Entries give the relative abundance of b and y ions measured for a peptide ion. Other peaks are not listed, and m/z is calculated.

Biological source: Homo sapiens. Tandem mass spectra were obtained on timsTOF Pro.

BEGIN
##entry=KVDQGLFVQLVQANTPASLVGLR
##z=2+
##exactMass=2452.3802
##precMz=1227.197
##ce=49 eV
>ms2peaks
peak 228.171 234 = b2
peak 343.198 248 = b3
peak 471.256 203 = b4
peak 528.278 119 = b5
peak 557.377 106 = y5
peak 641.362 195 = b6
peak 644.409 44 = y6
peak 812.499 49 = y8
peak 887.499 49 = b8
peak 913.547 44 = y9
peak 1015.557 190 = b9
peak 1027.589 155 = y10
peak 1128.641 310 = b10
peak 1226.685 181 = y12
peak 1227.710 1000 = b11
peak 1325.754 44 = y13
END

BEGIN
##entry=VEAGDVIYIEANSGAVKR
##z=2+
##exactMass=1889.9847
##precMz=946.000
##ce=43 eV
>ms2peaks
peak 229.118 1000 = b2
peak 357.177 733 = b4
peak 402.282 950 = y3
peak 472.204 500 = b5
peak 571.272 867 = b6
peak 617.373 167 = y6
peak 684.356 933 = b7
peak 731.416 183 = y7
peak 802.453 350 = y8
peak 847.420 683 = b8
peak 931.496 400 = y9
peak 1044.580 367 = y10
peak 1089.546 350 = b10
peak 1160.583 667 = b11
peak 1207.643 217 = y11
END

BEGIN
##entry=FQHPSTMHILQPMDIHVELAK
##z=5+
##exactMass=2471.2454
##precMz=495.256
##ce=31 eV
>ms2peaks
peak 207.100 94 = b3^2
peak 331.234 213 = y3
peak 348.706 394 = y6^2
peak 413.193 630 = b3
peak 460.277 276 = y4
peak 462.761 527 = y8^2
peak 483.716 504 = b8^2
peak 510.246 165 = b4
peak 528.281 268 = y9^2
peak 540.258 79 = b9^2
peak 559.345 457 = y5
peak 576.808 543 = y10^2
peak 596.800 346 = b10^2
peak 696.404 1000 = y6
peak 698.326 417 = b6
peak 809.488 197 = y7
peak 829.366 472 = b7
peak 924.515 79 = y8
peak 938.495 87 = y16^2
peak 966.425 346 = b8
peak 1055.555 370 = y9
peak 1152.608 181 = y10
peak 1506.835 79 = y13
END

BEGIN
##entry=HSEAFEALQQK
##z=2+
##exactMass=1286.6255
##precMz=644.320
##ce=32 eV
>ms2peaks
peak 225.098 265 = b2
peak 275.171 508 = y2
peak 354.141 1000 = b3
peak 403.230 439 = y3
peak 425.178 811 = b4
peak 516.314 341 = y4
peak 572.246 826 = b5
peak 587.351 561 = y5
peak 701.289 621 = b6
peak 716.394 356 = y6
peak 772.326 803 = b7
peak 863.462 76 = y7
peak 885.410 432 = b8
peak 934.499 356 = y8
peak 1013.469 318 = b9
peak 1063.542 402 = y9
peak 1141.527 371 = b10
peak 1150.574 326 = y10
END